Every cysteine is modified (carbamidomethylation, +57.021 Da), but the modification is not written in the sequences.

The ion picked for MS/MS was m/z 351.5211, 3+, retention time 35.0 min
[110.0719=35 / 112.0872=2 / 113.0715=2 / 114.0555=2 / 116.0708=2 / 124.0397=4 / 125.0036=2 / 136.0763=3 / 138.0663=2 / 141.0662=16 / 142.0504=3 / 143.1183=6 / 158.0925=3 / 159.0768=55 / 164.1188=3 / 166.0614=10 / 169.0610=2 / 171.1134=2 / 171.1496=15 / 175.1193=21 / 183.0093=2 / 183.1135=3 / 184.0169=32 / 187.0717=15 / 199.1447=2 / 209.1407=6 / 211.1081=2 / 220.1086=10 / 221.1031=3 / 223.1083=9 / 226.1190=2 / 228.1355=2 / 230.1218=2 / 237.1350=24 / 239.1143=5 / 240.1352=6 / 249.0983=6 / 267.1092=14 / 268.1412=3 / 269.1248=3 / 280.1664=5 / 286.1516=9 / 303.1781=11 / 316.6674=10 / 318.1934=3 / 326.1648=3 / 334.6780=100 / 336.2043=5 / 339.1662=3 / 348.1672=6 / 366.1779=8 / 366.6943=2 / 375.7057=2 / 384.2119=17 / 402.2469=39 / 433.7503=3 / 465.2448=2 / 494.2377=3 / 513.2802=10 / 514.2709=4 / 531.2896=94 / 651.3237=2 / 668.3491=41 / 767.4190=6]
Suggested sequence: DAVVHEVQR
Probability correct: 99%
Modified residues: none
Molecular formula: C44H73N15O15
Theoretical neutral mass: 1051.5411 Da
Precursor mass error: +0.4 ppm
Share of listed intensity explained: 78%
Assignments: Imm-H = 110.07 | Imm-R-17 = 112.09 | int AV-28 = 143.12 | y1-17 = 158.09 | a2 = 159.08 | b2-18 = 169.06 | int AV = 171.11 | int VV-28 = 171.15 | y1 = 175.12 | b2 = 187.07 | int VV = 199.14 | int VH-28 = 209.14 | int VQ = 228.14 | int VH = 237.14 | int HE-28 = 239.11 | int HE-18 = 249.10 | int HE = 267.11 | y2-17 = 286.15 | y2 = 303.18 | y5^2 = 334.68 | int VVH = 336.20 | int VHE-18 = 348.17 | int VHE = 366.18 | y6^2 = 384.21 | y3 = 402.25 | y7^2 = 433.75 | int VVHE = 465.24 | int HEVQ = 494.24 | y4-18 = 513.28 | y4 = 531.29 | y5-17 = 651.32 | y5 = 668.35 | y6 = 767.42

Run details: Sample: Homo sapiens. Frag. method: HCD.